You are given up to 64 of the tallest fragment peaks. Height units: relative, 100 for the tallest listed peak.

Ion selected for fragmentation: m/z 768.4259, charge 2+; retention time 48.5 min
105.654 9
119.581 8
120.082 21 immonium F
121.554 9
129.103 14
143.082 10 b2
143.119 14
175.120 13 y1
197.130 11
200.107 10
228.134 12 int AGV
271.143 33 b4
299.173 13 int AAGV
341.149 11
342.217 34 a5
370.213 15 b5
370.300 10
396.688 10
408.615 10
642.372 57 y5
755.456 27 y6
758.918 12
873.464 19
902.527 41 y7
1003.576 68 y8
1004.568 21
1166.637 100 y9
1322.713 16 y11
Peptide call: AAAGVYTFLPLAWR - confident, 99%
PTMs: none
Formula: C75H110N18O17
Calculated monoisotopic mass: 1534.8296 Da
Error: +5.0 ppm
Order not shown by the fragments: P10-W13

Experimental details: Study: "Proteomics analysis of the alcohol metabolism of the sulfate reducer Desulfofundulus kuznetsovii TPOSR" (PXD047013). The sample originates from Desulfofundulus sp. TPOSR. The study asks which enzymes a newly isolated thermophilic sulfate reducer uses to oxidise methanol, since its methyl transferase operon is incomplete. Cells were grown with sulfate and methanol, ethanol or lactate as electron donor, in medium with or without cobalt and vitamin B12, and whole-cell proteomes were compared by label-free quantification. Experimental condition: strain: TPOSR (DSM 110707); genome: GCF_011393055.1; material: cells; treatment: lactate (20 mM) as electron donor; time: mid-exponential phase. For digestion, trypsin was used. Recorded with HCD fragmentation (instrument: Orbitrap Exploris 480).